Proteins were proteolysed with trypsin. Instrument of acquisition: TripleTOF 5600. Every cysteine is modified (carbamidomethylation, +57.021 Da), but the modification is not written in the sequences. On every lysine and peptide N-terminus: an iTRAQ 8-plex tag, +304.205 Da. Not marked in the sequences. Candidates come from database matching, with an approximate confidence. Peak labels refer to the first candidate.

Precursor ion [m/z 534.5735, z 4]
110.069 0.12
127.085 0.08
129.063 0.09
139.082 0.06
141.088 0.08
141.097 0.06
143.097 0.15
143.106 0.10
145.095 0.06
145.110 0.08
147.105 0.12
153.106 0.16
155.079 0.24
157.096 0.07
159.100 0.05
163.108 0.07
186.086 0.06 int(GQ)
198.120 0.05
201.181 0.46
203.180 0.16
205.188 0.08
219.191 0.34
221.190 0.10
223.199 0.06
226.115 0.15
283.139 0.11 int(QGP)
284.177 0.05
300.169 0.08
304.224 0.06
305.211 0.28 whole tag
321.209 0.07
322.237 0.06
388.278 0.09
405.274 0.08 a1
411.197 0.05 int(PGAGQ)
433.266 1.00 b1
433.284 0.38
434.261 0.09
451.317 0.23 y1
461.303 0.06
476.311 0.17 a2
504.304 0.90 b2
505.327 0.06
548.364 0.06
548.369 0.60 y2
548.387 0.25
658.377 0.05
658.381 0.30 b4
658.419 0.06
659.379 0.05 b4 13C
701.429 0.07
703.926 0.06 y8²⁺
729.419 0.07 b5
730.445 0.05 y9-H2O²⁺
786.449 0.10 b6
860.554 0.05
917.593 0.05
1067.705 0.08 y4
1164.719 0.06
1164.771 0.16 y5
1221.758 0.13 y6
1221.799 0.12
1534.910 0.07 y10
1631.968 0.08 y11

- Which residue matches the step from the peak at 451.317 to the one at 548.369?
  Observed difference: 97.052. Matching residue: proline (P). Residue mass: 97.053.

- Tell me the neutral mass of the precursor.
  First m/z − 1.00728, then × 4: 2134.265 Da.

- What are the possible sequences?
  QAPGAGQGPSKPK - firm, 99%

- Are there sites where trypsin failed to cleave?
  The peptide contains none.

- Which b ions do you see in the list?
  b1, b2, b4, b5 and b6.